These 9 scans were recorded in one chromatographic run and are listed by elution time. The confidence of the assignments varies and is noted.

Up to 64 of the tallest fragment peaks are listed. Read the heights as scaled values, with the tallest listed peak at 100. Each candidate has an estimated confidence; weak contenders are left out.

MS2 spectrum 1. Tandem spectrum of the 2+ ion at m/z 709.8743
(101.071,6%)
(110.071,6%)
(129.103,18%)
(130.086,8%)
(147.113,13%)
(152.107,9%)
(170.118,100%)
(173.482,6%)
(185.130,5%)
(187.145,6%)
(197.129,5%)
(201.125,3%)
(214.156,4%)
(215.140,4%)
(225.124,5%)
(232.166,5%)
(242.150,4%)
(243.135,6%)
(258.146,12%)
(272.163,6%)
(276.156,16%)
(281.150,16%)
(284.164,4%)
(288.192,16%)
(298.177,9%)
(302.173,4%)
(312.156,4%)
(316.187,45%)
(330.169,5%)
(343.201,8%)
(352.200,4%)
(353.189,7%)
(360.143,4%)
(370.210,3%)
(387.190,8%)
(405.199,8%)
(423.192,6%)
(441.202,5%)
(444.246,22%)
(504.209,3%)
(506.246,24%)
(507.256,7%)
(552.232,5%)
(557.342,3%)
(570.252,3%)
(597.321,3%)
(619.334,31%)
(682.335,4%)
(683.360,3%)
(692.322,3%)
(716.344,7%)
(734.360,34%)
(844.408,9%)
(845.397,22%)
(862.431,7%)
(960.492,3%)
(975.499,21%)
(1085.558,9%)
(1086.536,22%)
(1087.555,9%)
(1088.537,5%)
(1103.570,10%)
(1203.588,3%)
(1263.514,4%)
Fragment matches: 147.113 y1; 276.156 y2; 405.199 y3; 506.246 y4; 619.334 y5; 734.360 y6; 975.499 y8; 1103.570 y9; 316.187 b2; 444.246 b3; 343.201 b5(2+); 129.103 y1-H2O; 130.086 y1-NH3; 258.146 y2-H2O; 387.190 y3-H2O; 716.344 y6-H2O; 844.408 y7-H2O; 845.397 y7-NH3; 1085.558 y9-H2O; 1086.536 y9-NH3; 298.177 b2-H2O; 288.192 a2; 187.145 internal-LT-CO; 197.129 internal-LT-H2O; 214.156 internal-QL-CO; 215.140 internal-LT; 242.150 internal-QL; 312.156 internal-DLT-H2O; 330.169 internal-DLT; 360.143 internal-TEE; 370.210 internal-QLQ; 101.071 Q immonium
Best candidate: TK(+86.04)QLQDLTEEK
Assignment confidence: 90%

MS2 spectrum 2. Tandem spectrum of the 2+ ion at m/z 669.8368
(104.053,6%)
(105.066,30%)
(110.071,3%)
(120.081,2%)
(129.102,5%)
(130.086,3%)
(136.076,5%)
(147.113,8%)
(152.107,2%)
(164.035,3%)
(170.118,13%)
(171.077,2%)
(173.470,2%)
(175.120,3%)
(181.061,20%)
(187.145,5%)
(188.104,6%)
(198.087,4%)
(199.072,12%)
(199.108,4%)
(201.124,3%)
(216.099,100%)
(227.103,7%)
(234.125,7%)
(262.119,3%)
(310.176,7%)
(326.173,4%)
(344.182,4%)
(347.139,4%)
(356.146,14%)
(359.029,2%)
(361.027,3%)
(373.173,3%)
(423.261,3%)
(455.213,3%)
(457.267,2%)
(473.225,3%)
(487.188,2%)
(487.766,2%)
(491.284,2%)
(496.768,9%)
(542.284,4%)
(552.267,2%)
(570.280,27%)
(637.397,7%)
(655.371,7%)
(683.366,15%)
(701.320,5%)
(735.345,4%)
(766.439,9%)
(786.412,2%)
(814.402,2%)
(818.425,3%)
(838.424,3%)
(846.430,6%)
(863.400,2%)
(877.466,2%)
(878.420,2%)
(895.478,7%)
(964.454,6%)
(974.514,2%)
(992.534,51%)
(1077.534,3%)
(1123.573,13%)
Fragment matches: 147.113 y1; 310.176 y2; 423.261 y3; 637.397 y4; 766.439 y5; 895.478 y6; 992.534 y7; 496.768 y7(2+); 1123.573 y8; 216.099 b2; 347.139 b3; 129.102 y1-H2O; 130.086 y1-NH3; 877.466 y6-H2O; 974.514 y7-H2O; 487.766 y7-H2O(2+); 198.087 b2-H2O; 199.072 b2-NH3; 188.104 a2; 199.108 internal-PE-CO; 227.103 internal-PE; 326.173 internal-EK(+86.04)-H2O; 344.182 internal-EK(+86.04); 356.146 internal-PEE; 455.213 internal-EEK(+86.04)-H2O; 457.267 internal-EK(+86.04)L; 473.225 internal-EEK(+86.04); 487.188 internal-MPEE; 491.284 internal-K(+86.04)LY; 570.280 internal-PEEK(+86.04); 683.366 internal-PEEK(+86.04)L; 846.430 internal-PEEK(+86.04)LY; 104.053 M immonium; 136.076 Y immonium
Best candidate: SQMPEEK(+86.04)LYK
Assignment confidence: 90%

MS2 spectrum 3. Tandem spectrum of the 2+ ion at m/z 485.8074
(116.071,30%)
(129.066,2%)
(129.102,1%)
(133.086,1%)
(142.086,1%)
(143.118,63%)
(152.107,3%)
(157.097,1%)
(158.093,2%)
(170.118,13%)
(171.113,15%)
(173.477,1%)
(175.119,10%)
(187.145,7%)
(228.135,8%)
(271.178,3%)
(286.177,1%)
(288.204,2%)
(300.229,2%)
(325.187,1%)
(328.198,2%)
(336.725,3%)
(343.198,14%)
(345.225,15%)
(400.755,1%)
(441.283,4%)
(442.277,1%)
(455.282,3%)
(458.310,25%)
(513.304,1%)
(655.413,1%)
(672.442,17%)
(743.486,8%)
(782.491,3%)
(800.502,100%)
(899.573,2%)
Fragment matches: 175.119 y1; 288.204 y2; 345.225 y3; 458.310 y4; 672.442 y5; 336.725 y5(2+); 743.486 y6; 800.502 y7; 400.755 y7(2+); 899.573 y8; 171.113 b2; 228.135 b3; 513.304 b5; 158.093 y1-NH3; 271.178 y2-NH3; 328.198 y3-NH3; 441.283 y4-NH3; 655.413 y5-NH3; 143.118 a2; 129.066 internal-GA; 129.102 internal-VG-CO; 157.097 internal-VG; 286.177 internal-AK(+86.04); 343.198 internal-GAK(+86.04)
Best candidate: AVGAK(+86.04)LGLR
Assignment confidence: 90%

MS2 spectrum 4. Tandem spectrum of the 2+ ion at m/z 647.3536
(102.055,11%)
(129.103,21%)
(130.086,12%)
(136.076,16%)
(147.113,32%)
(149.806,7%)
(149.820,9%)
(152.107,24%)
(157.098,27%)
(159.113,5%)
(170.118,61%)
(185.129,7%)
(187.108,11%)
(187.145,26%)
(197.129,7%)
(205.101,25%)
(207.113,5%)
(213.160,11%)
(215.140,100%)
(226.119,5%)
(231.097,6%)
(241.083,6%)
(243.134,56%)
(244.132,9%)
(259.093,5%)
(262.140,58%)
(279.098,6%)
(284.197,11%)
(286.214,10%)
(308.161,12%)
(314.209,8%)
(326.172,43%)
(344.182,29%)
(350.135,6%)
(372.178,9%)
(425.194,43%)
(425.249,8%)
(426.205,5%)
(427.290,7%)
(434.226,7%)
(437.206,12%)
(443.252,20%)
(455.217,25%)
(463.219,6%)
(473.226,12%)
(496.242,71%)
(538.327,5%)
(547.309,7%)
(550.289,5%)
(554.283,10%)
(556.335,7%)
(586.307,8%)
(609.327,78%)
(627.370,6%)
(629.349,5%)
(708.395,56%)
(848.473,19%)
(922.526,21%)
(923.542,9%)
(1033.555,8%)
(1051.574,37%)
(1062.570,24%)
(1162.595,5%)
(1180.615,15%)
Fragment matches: 147.113 y1; 262.140 y2; 496.242 y4; 609.327 y5; 708.395 y6; 922.526 y7; 1051.574 y8; 1180.615 y9; 243.134 b2; 372.178 b3; 586.307 b4; 129.103 y1-H2O; 130.086 y1-NH3; 244.132 y2-H2O; 1033.555 y8-H2O; 1162.595 y9-H2O; 215.140 a2; 344.182 a3; 185.129 internal-LA; 213.160 internal-VL; 231.097 internal-EE-CO; 241.083 internal-EE-H2O; 259.093 internal-EE; 279.098 internal-YD; 284.197 internal-VLA; 286.214 internal-K(+86.04)V-CO; 314.209 internal-K(+86.04)V; 350.135 internal-AYD; 427.290 internal-K(+86.04)VL; 443.252 internal-EK(+86.04)V; 455.217 internal-EEK(+86.04)-H2O; 463.219 internal-LAYD; 473.226 internal-EEK(+86.04); 556.335 internal-EK(+86.04)VL; 102.055 E immonium; 136.076 Y immonium
Best candidate: LEEK(+86.04)VLAYDK
Assignment confidence: 90%

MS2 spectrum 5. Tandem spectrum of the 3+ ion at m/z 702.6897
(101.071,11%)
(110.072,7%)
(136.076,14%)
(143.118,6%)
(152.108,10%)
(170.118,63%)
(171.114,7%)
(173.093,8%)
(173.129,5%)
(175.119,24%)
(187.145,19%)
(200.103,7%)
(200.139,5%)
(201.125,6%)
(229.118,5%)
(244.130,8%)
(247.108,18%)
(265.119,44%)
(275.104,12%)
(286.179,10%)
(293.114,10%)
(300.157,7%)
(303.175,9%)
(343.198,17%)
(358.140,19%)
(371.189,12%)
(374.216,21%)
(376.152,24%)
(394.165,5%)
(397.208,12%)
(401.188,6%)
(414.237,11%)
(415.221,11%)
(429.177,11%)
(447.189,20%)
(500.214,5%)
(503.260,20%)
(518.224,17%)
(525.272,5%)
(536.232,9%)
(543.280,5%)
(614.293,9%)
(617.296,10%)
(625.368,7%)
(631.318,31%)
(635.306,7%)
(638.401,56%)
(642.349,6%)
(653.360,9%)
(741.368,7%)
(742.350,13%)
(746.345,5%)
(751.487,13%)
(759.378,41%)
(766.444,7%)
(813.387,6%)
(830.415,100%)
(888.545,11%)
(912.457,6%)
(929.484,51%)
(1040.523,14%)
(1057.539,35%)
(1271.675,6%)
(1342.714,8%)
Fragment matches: 175.119 y1; 374.216 y3; 503.260 y4; 631.318 y5; 759.378 y6; 830.415 y7; 929.484 y8; 1057.539 y9; 1271.675 y10; 1342.714 y11; 293.114 b2; 394.165 b3; 536.232 b5; 635.306 b6; 614.293 y5-NH3; 741.368 y6-H2O; 742.350 y6-NH3; 371.189 y6-H2O(2+); 813.387 y7-NH3; 912.457 y8-NH3; 1040.523 y9-NH3; 275.104 b2-H2O; 376.152 b3-H2O; 447.189 b4-H2O; 518.224 b5-H2O; 617.296 b6-H2O; 746.345 b7-H2O; 265.119 a2; 143.118 internal-AV-CO; 171.114 internal-AV; 173.093 internal-TA; 200.103 internal-AQ; 201.125 internal-VE-CO; 229.118 internal-VE; 244.130 internal-TAA; 286.179 internal-AK(+86.04); 300.157 internal-AVE; 343.198 internal-K(+86.04)Q; 397.208 internal-EAK(+86.04)-H2O; 414.237 internal-AK(+86.04)Q; 415.221 internal-EAK(+86.04); 543.280 internal-EAK(+86.04)Q; 101.071 Q immonium; 136.076 Y immonium
Best candidate: EYTAAVEAK(+86.04)QVAQQEAQR
Assignment confidence: 90%

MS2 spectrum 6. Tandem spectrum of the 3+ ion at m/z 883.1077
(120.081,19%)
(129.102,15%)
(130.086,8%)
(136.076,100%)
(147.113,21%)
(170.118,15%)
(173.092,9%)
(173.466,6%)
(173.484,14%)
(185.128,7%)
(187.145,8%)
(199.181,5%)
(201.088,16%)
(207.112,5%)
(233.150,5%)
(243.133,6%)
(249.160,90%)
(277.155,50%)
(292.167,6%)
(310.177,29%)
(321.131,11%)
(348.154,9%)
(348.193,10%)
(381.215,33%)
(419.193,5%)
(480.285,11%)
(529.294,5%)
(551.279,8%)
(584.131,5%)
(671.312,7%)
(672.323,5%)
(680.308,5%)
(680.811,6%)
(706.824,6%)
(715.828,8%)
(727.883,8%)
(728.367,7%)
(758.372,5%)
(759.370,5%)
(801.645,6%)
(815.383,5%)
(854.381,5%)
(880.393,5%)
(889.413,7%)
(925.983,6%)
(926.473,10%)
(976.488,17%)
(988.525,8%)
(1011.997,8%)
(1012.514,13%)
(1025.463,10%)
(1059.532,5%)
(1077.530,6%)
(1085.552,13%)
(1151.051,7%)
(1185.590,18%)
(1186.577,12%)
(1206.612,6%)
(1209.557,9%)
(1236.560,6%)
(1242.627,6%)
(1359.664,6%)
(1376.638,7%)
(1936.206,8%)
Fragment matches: 147.113 y1; 310.177 y2; 381.215 y3; 480.285 y4; 925.983 y16(2+); 976.488 y17(2+); 1011.997 y18(2+); 1085.552 y19(2+); 1185.590 y21(2+); 277.155 b2; 348.193 b3; 129.102 y1-H2O; 130.086 y1-NH3; 292.167 y2-H2O; 249.160 a2; 173.092 internal-AT; 185.128 internal-LA; 201.088 internal-AE; 348.154 internal-AEF; 419.193 internal-AEFA; 120.081 F immonium; 136.076 Y immonium
Best candidate: YLAEFATGNDRK(+86.04)EAAENSLVAYK with an M+1 precursor
Assignment confidence: 40%
Alternatives: none of these (confidence 60%)

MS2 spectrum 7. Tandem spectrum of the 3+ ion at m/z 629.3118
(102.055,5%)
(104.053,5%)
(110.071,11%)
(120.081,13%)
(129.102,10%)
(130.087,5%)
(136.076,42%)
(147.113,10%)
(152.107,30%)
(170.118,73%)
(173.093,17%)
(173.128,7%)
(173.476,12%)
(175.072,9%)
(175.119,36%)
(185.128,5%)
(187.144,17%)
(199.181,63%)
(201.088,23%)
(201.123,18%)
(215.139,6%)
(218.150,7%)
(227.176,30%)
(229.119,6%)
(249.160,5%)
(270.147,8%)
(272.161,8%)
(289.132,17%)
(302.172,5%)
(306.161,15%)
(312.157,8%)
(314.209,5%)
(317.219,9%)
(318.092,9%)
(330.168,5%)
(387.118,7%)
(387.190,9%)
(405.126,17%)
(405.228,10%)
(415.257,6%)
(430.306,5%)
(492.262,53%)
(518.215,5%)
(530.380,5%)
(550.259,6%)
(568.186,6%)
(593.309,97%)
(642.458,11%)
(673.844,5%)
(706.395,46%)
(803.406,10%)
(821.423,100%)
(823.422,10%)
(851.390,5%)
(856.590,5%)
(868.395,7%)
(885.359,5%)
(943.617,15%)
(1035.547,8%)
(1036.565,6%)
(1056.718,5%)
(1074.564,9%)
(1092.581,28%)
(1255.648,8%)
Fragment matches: 175.119 y1; 306.161 y2; 405.228 y3; 492.262 y4; 593.309 y5; 706.395 y6; 821.423 y7; 1035.547 y8; 1092.581 y9; 1255.648 y10; 227.176 b2; 314.209 b3; 851.390 b8; 289.132 y2-NH3; 803.406 y7-H2O; 1074.564 y9-H2O; 199.181 a2; 173.128 internal-LS-CO; 175.072 internal-SS; 187.144 internal-LT-CO; 201.123 internal-LS; 215.139 internal-LT; 229.119 internal-DL; 272.161 internal-GK(+86.04); 302.172 internal-LTS; 318.092 internal-SDD; 330.168 internal-K(+86.04)D; 387.190 internal-GK(+86.04)D; 405.126 internal-SSDD; 104.053 M immonium; 136.076 Y immonium
Best candidate: ILSSDDYGK(+86.04)DLTSVMR
Assignment confidence: 90%

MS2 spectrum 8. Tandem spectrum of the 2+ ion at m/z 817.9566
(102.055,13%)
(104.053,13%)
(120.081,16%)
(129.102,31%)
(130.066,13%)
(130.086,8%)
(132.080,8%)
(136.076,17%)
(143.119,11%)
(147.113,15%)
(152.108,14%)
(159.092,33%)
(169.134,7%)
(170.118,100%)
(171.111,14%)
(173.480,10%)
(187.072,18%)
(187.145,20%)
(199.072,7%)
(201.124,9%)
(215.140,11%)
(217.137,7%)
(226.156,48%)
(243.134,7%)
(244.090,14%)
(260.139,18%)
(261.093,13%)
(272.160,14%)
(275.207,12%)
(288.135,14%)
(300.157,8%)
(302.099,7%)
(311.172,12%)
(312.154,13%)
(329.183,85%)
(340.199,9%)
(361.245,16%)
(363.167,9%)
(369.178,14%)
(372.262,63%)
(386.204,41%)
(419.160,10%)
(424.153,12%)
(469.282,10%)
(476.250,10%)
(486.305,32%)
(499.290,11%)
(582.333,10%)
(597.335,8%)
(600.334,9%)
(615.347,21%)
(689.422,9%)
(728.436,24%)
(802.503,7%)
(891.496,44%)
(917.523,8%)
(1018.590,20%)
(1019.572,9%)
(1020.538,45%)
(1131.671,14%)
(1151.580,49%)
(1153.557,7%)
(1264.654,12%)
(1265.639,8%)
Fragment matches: 147.113 y1; 361.245 y2; 689.422 y5; 802.503 y6; 917.523 y7; 1018.590 y8; 1131.671 y9; 171.111 b2; 300.157 b3; 129.102 y1-H2O; 130.086 y1-NH3; 143.119 a2; 272.160 a3; 102.055 E immonium; 120.081 F immonium
Best candidate: IGEGFLTDLSQLK(+86.04)K
Assignment confidence: 40%
Alternatives: none of these (confidence 60%)

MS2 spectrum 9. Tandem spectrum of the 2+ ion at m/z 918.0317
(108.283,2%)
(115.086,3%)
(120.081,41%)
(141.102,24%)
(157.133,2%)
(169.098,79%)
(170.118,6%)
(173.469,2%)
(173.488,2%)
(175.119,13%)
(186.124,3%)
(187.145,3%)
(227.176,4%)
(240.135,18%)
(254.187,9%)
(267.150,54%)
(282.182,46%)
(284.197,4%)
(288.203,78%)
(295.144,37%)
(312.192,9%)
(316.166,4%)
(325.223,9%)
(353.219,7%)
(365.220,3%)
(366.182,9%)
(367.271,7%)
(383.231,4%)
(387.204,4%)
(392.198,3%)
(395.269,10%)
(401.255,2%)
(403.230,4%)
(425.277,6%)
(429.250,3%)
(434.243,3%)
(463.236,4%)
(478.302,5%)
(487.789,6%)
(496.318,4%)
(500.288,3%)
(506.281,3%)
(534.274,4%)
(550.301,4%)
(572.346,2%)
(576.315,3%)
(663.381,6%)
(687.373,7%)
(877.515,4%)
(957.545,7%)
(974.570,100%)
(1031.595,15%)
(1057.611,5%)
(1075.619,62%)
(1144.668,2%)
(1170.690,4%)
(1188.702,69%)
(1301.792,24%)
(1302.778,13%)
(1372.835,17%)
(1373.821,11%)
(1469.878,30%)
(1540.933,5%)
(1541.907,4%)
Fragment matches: 175.119 y1; 288.203 y2; 403.230 y3; 550.301 y4; 663.381 y5; 877.515 y6; 974.570 y7; 487.789 y7(2+); 1075.619 y8; 1188.702 y9; 1301.792 y10; 1372.835 y11; 1469.878 y12; 295.144 b2; 366.182 b3; 463.236 b4; 534.274 b5; 957.545 y7-NH3; 1057.611 y8-H2O; 1170.690 y9-H2O; 267.150 a2; 506.281 a5; 141.102 internal-AP-CO; 169.098 internal-AP; 227.176 internal-IL; 240.135 internal-APA; 282.182 internal-PAI; 284.197 internal-PK(+86.04)-CO; 312.192 internal-PK(+86.04); 316.166 internal-FAP; 353.219 internal-APAI; 387.204 internal-FAPA; 395.269 internal-PAIL; 425.277 internal-PK(+86.04)L; 496.318 internal-PAILT; 572.346 internal-PK(+86.04)LF; 687.373 internal-PK(+86.04)LFD; 120.081 F immonium
Best candidate: FFAPAILTPK(+86.04)LFDLR
Assignment confidence: 90%

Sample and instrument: The sample derives from Mus musculus. The study examines how lactate accumulating during the ischemia stage of ischemic stroke affects brain injury through protein lysine lactylation. Label-free proteome and lactylproteome profiling compared mouse ischemic cortex from sham mice, mice after 6 h ischemia, and mice after 1.5 h ischemia plus 24 h reperfusion, with three replicates per group. Proteolytic enzyme: trypsin. Acquisition: HCD on Q Exactive Plus.